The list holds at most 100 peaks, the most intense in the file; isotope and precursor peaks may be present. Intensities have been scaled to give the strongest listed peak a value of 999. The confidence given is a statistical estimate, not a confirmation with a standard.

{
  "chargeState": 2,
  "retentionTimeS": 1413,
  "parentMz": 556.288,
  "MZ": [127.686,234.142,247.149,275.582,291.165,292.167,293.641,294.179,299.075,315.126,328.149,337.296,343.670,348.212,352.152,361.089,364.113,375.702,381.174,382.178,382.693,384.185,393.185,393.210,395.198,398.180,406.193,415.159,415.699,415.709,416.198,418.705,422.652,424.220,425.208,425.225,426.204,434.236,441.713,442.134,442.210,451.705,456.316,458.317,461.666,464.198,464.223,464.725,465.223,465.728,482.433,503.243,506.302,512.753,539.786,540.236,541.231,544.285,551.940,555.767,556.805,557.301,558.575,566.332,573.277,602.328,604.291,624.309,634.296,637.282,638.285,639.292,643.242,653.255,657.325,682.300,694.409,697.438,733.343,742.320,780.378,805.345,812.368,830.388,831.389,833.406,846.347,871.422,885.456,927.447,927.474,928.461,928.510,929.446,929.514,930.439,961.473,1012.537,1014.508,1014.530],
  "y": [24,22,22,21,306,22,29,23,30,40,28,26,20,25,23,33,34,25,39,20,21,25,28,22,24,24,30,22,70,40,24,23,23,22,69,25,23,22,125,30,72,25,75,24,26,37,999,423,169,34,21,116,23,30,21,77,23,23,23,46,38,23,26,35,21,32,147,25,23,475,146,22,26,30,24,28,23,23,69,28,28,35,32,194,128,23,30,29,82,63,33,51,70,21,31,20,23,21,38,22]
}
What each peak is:
y2 234.142
y5-H2O^2 293.641
int PET 328.149
y3 406.193
y7^2 415.699
y7^2 isotope 416.198
y8^2 464.223
y8^2 isotope 464.725
y8^2 2nd isotope 465.223
y8^2 3rd isotope 465.728
y4 503.243
y5 604.291
y6 733.343
y7-H2O 812.368
y7 830.388
y7 isotope 831.389
y8 927.447
Peptide: IAPPETPD[Carbamidomethyl]SK (confidence 0.30); or IAPPETPDSK[Carbamidomethyl] (confidence 0.20)
The peaks do not settle the modification site.
Neutral mass: 1110.561 Da

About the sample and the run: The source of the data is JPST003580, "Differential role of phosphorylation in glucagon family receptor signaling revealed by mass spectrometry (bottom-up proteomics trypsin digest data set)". Species sampled: Homo sapiens. Conditions of this sample: strain: FreeStyle 293-F; material: cells; treatment: biotinylated GCGR antagonist; dose: 1 µM; time: 10 min. Proteins were digested with trypsin.